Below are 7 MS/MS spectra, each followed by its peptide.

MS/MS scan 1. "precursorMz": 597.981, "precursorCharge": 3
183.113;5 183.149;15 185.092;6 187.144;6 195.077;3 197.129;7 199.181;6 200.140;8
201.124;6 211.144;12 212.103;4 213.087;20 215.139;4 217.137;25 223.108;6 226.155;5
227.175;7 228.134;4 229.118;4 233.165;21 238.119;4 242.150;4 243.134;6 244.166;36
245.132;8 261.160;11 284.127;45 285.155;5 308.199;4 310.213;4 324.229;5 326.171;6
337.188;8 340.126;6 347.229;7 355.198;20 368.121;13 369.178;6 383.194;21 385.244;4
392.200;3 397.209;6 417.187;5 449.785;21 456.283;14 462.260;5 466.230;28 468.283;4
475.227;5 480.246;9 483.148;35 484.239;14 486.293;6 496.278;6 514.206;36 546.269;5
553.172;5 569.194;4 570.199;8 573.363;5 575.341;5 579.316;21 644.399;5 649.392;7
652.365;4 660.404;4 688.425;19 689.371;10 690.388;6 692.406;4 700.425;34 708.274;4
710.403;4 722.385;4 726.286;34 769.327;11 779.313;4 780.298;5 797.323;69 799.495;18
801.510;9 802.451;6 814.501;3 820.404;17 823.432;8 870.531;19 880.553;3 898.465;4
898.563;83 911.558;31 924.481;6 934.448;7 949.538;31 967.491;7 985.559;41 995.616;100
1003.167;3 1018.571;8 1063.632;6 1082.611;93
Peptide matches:
  HFNDPDAPPILLDTVK [confident]
Order not fixed by the main ion series: H1-D4, P5-D6, T14-K16
Fragment assignments: 284.13 is internal PDA, 308.20 is internal PPI, 324.23 is internal PIL, 347.23 is y3, 449.79 is y8²⁺, 462.26 is y4, 514.21 is b4, 575.34 is y5, 649.39 is internal PPILLD, 688.43 is y6, 708.27 is b6-H2O, 726.29 is b6, 769.33 is a7, 779.31 is b7-H2O, 780.30 is b7-NH3, 797.32 is b7, 801.51 is y7, 880.55 is y8-H2O, 898.56 is y8, 995.62 is y9

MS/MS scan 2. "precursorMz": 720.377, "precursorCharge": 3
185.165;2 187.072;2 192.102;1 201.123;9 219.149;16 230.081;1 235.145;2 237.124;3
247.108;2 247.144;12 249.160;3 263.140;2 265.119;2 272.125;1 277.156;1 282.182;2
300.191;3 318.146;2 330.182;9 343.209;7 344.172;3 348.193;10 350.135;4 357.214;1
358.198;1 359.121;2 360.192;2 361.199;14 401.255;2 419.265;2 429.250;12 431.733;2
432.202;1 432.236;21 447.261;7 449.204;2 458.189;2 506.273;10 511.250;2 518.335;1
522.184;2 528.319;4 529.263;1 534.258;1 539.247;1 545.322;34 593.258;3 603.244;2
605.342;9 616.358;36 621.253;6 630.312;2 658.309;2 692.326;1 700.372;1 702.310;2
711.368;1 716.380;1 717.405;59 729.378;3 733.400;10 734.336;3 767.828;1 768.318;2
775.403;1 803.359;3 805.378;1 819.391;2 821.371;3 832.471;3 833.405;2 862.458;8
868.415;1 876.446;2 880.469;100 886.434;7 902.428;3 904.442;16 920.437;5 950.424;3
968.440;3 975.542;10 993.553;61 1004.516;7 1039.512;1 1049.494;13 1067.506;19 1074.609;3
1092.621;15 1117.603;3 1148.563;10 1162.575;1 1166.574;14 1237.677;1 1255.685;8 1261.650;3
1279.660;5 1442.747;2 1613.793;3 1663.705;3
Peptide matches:
  FVTVVGDGEYVIYTALAWR [confident]
Order not fixed by the main ion series: F1-V2, G6-G8, W18-R19
Fragment assignments: 187.07 is internal GE, 201.12 is internal VT, 219.15 is a2, 235.15 is internal YV-CO, 237.12 is internal YT-CO, 247.11 is internal YT-H2O, 247.14 is b2, 249.16 is internal IY-CO, 263.14 is internal YV, 265.12 is internal YT, 272.13 is internal VGD, 277.16 is internal IY, 282.18 is internal VTV-H2O, 300.19 is internal VTV, 330.18 is b3-H2O, 344.17 is y2-NH3, 348.19 is b3, 350.14 is internal GEY, 357.21 is internal TVVG, 359.12 is internal GDGE, 361.20 is y2, 419.27 is a4, 429.25 is b4-H2O, 431.73 is y7-H2O²⁺, 432.24 is y3, 447.26 is b4, 449.20 is internal GEYV, 528.32 is b5-H2O, 545.32 is y4, 616.36 is y5, 700.37 is b7-H2O, 717.41 is y6, 775.40 is b8, 862.46 is y7-H2O, 876.45 is a9, 880.47 is y7, 886.43 is b9-H2O, 904.44 is b9, 975.54 is y8-H2O, 993.55 is y8, 1039.51 is a10, 1049.49 is b10-H2O, 1067.51 is b10, 1074.61 is y9-H2O, 1092.62 is y9, 1148.56 is b11-H2O, 1166.57 is b11, 1237.68 is y10-H2O, 1255.69 is y10, 1261.65 is b12-H2O, 1279.66 is b12, 1613.79 is y14

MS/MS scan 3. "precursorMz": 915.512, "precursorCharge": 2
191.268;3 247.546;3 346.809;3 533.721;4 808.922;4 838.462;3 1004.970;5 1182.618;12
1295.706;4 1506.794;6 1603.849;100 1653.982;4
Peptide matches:
  LLPPNLTADEFFAILR [fairly confident]
Order not fixed by the main ion series: P4-N5, T7-R16
Fragment assignments: 1182.62 is y10, 1295.71 is y11, 1506.79 is y13, 1603.85 is y14

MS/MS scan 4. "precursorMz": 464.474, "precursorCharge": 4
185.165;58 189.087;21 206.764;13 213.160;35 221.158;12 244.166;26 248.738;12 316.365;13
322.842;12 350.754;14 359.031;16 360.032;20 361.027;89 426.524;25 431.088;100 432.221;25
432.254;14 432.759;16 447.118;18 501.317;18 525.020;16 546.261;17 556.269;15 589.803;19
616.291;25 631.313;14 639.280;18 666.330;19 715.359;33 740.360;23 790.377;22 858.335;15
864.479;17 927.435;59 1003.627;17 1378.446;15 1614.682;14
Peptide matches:
  STSTFSDHEPQHTKPR [fairly confident]
Order not fixed by the main ion series: S1-T2, T4-F5, S6-E9, P10-H12, T13-R16
Fragment assignments: 189.09 is b2, 432.25 is y7²⁺, 501.32 is y4, 556.27 is y14³⁺, 666.33 is y11²⁺, 790.38 is y13²⁺

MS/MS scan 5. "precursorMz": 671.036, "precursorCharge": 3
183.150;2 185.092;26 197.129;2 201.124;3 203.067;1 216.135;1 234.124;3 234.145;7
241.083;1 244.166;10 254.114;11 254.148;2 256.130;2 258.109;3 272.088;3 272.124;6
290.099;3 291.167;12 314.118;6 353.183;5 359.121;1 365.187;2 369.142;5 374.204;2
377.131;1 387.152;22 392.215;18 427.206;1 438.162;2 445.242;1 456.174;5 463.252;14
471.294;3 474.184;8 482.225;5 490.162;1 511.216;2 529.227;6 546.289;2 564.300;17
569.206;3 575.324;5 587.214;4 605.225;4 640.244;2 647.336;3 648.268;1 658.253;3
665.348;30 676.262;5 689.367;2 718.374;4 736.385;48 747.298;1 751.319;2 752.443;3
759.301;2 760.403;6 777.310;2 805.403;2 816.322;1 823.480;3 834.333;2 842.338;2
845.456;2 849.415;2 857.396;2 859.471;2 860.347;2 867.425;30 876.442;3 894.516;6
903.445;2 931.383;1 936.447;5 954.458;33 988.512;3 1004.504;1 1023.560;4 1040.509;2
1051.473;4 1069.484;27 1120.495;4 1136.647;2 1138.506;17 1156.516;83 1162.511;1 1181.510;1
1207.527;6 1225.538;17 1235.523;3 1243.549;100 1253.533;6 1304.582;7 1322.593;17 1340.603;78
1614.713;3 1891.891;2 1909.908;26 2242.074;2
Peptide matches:
  VRPGSIAAAALQANQTDISK [fairly confident]
Order not fixed by the main ion series: V1-A8, N14-I18, S19-K20
Fragment assignments: 216.14 is y2-H2O, 234.15 is y2, 752.44 is b8, 805.40 is y7, 823.48 is b9, 876.44 is y8, 894.52 is b10, 1004.50 is y9

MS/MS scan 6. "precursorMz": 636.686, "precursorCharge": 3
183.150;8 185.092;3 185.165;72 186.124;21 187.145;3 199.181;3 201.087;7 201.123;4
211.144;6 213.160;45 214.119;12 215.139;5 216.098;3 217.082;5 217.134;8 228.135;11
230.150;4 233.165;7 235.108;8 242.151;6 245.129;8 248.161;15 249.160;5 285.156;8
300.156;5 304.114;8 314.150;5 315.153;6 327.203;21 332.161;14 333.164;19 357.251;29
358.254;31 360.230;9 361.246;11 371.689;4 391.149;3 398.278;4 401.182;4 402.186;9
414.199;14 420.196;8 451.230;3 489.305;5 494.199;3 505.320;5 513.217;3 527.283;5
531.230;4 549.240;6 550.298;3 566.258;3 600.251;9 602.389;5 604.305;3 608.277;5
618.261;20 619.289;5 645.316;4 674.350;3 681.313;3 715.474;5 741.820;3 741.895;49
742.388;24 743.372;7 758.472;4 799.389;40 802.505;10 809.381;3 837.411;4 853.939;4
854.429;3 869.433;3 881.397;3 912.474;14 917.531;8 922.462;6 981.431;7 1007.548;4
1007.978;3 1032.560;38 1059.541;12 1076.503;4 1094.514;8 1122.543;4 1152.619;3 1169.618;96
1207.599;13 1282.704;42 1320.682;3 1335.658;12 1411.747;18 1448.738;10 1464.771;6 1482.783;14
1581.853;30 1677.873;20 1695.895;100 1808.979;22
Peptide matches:
  VLNVAEIHDDSILQLTK [confident]
Order not fixed by the main ion series: T16-K17
Fragment assignments: 185.17 is a2, 186.12 is internal NV-CO, 187.15 is internal LT-CO, 201.09 is internal AE, 201.12 is internal SI, 213.16 is b2, 214.12 is internal NV, 215.14 is internal LT, 228.14 is internal LN, 230.15 is y2-H2O, 242.15 is internal LQ, 248.16 is y2, 285.16 is internal NVA, 300.16 is internal VAE, 327.20 is b3, 361.25 is y3, 414.20 is internal NVAE, 451.23 is internal AEIH, 489.31 is y4, 602.39 is y5, 715.47 is y6, 741.90 is y13²⁺, 802.51 is y7, 917.53 is y8, 1032.56 is y9, 1169.62 is y10, 1282.70 is y11, 1411.75 is y12, 1464.77 is y13-H2O, 1482.78 is y13, 1581.85 is y14, 1677.87 is y15-H2O, 1695.90 is y15, 1808.98 is y16

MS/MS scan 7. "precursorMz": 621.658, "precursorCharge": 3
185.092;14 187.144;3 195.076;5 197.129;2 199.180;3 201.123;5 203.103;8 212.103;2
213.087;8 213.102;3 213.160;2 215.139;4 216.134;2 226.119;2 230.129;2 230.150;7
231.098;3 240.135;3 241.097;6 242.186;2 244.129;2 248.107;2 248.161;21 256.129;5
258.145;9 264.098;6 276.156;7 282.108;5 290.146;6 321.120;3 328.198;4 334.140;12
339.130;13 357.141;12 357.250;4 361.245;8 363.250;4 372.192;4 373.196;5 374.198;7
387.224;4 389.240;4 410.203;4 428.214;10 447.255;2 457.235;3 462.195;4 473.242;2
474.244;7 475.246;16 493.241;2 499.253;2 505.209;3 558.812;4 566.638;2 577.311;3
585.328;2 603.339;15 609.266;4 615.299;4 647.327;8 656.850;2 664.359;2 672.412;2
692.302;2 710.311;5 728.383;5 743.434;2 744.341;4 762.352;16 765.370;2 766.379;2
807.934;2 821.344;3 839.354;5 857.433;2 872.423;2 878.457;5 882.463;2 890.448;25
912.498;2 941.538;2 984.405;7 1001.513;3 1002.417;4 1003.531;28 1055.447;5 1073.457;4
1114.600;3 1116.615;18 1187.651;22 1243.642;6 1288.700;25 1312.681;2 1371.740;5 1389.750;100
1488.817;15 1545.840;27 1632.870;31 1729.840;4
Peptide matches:
  ETSGVTTALLKDEEIEK [confident]
Order not fixed by the main ion series: E1-T2, E16-K17
Fragment assignments: 201.12 is internal VT, 203.10 is a2, 213.09 is b2-H2O, 216.13 is internal KD-CO, 231.10 is b2, 242.19 is internal LK, 244.13 is internal KD, 258.15 is y2-H2O, 276.16 is y2, 357.14 is b4-H2O, 387.22 is internal TTAL, 389.24 is y3, 558.81 is y9²⁺, 585.33 is y10-H2O²⁺, 647.33 is y5, 744.34 is y6-H2O, 762.35 is y6, 807.93 is y15-H2O²⁺, 890.45 is y7, 1003.53 is y8, 1116.62 is y9, 1187.65 is y10, 1288.70 is y11, 1371.74 is y12-H2O, 1389.75 is y12, 1488.82 is y13, 1545.84 is y14, 1632.87 is y15

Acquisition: Origin (species): Saccharomyces cerevisiae. Digestion: trypsin. MS instrument: Orbitrap Fusion Lumos. Note that fragments of known charge are reported as if singly charged.